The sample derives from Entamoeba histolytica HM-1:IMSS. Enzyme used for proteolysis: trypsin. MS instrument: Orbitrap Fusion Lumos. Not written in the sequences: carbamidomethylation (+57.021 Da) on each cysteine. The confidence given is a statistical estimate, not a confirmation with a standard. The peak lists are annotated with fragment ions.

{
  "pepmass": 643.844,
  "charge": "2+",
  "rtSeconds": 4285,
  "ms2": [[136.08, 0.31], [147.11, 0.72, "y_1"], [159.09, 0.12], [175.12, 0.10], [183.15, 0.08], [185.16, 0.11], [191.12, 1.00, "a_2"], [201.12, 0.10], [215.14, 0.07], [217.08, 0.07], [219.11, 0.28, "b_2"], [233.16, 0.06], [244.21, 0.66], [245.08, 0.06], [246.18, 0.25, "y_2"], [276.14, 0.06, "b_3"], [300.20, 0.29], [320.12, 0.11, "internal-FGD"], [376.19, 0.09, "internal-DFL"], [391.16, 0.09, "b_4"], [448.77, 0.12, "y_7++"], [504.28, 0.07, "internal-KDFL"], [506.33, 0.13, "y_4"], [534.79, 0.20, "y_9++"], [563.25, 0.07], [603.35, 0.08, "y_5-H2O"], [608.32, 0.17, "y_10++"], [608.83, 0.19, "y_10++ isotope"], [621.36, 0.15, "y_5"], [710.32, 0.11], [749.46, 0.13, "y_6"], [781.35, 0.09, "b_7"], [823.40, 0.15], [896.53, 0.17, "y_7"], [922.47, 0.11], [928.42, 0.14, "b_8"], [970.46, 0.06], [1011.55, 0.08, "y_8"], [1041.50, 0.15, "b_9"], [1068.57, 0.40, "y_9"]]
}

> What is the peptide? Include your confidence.
AFGDFKDFLVK (very high, 99%)

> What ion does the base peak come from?
The peak at m/z 191.12 belongs to a_2, i.e. the first 2 residues (AF), charge 1+, minus CO.

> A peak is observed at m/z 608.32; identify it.
Ion y_10++ is the peak at m/z 608.32: the last 10 residues (FGDFKDFLVK), charge 2+.

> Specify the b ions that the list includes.
b2, b3, b4, b7, b8 and b9.